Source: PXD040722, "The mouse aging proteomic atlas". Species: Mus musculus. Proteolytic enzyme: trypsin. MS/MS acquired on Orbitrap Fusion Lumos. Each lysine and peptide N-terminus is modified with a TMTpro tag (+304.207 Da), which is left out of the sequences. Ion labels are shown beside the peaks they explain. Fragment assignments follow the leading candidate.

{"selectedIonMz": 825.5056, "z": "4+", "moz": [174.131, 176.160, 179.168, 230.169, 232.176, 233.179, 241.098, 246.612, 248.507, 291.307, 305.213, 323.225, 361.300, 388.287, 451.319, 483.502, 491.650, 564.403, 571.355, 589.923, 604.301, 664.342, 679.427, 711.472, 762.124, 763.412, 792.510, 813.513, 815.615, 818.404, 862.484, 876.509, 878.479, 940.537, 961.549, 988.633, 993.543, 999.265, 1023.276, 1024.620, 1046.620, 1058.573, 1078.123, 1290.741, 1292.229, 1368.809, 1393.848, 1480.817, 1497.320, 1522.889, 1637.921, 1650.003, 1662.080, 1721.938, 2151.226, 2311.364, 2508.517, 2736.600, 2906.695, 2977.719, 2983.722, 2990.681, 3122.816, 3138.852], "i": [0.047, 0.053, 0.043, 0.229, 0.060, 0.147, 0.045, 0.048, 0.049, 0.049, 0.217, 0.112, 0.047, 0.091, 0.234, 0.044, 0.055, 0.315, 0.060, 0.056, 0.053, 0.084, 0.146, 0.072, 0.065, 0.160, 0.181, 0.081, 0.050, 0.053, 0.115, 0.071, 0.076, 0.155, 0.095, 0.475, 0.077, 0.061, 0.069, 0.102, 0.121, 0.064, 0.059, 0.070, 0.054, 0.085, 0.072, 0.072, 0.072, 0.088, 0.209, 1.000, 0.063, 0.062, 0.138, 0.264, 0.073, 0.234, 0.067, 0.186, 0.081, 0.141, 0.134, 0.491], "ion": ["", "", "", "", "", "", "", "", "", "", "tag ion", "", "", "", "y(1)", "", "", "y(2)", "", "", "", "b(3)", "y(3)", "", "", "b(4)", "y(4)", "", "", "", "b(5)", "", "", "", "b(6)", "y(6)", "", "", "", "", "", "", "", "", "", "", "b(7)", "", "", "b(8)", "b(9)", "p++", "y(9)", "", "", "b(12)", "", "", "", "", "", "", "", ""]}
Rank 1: TEEVVVKEDLQKPVLDLK
Confidence: confident, 99%
Competing matches: none
PTMs: only the fixed ones; Elemental formula: C125[13C]28H260N26[15N]8O43; Mass error: +0.8 ppm; Cleavages seen: 12 of 17; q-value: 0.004; Protein match: Titin (Ttn, A2ASS6); Protein positions: 19978-19995